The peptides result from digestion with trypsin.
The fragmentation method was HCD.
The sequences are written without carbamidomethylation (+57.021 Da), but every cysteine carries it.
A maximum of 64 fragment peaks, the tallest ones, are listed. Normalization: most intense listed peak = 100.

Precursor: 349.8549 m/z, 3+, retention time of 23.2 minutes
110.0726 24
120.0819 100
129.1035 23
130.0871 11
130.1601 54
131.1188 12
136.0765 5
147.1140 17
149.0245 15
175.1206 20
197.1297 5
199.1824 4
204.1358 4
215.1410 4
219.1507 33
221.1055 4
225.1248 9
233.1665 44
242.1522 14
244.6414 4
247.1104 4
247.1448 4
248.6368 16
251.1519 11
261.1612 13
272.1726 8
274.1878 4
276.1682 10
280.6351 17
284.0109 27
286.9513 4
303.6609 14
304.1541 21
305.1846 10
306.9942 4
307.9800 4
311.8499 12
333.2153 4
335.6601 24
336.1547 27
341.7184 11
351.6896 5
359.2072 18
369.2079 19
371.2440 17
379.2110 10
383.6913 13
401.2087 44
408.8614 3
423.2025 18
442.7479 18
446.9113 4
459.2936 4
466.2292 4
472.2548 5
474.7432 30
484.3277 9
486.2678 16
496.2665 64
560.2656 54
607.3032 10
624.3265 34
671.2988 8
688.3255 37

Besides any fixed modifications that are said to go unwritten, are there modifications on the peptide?
Yes, as follows: oxidation on M6.

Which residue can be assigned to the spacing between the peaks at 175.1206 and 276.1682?
With a residue mass of 101.0477, threonine (T) matches the gap of 101.0476.

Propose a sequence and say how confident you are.
VFLQHM[Oxidation]TR
Confidence: very strong, 99%

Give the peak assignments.
175.1206 = y1, 276.1682 = y2, 423.2025 = y3, 560.2656 = y4, 280.6351 = y4++, 688.3255 = y5, 401.2087 = y6++, 474.7432 = y7++, 247.1448 = b2, 359.2072 = y3-CH4SO, 496.2665 = y4-CH4SO, 248.6368 = y4-CH4SO++, 624.3265 = y5-CH4SO, 671.2988 = y5-NH3, 335.6601 = y5-H2O++, 336.1547 = y5-NH3++, 369.2079 = y6-CH4SO++, 466.2292 = y7-NH3++, 219.1507 = a2, 233.1665 = int(FL-CO), 242.1522 = int(LQ), 261.1612 = int(FL), 379.2110 = int(LQH), 110.0726 = Imm-H, 120.0819 = Imm-F

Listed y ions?
y1, y2, y3, y4, y5, y6 and y7.